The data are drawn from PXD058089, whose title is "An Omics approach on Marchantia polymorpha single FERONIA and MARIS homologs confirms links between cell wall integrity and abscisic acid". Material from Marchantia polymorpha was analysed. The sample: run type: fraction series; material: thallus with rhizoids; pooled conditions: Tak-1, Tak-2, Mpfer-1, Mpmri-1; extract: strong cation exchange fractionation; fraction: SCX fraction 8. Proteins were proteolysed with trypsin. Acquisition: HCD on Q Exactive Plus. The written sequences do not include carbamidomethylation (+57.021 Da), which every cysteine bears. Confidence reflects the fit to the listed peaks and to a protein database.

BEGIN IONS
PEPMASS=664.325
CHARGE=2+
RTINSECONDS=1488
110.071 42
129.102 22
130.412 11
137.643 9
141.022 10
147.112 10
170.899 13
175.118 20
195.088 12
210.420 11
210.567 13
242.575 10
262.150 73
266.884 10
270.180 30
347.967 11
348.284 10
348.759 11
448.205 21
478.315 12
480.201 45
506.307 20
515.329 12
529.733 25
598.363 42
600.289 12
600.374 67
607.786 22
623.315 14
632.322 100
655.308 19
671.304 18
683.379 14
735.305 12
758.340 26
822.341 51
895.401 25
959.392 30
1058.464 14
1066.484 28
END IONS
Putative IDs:
1) IGVVHSGM[+15.9949]GPDSR, probability 95%
Mods: oxidation on M8
Molecular formula: C54H90N18O19S
Theoretical neutral mass: 1326.6350 Da
Matched intensity: 66%
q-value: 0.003
Protein: Proteasome subunit alpha type (AXG93_3271s1310, A0A176VMP1)
Protein positions: 72-84
Peptide ends: one end was not made by the enzyme
Order not fixed by the main ion series: G2-V3, G7-D11
Ion assignments: 110.071 (imm H); 175.118 (y1+); 262.150 (y2+); 270.180 (b3+); 448.205 (y9-CH4SO++); 478.315 (a5+); 480.201 (y9++); 506.307 (b5+); 529.733 (y10++); 607.786 (y12++); 632.322 (p-CH4SO++); 655.308 (p-H2O++); 671.304 (y7-CH4SO+); 735.305 (y7+); 758.340 (y8-CH4SO+); 822.341 (y8+); 895.401 (y9-CH4SO+); 959.392 (y9+); 1058.464 (y10+); 1066.484 (b11+)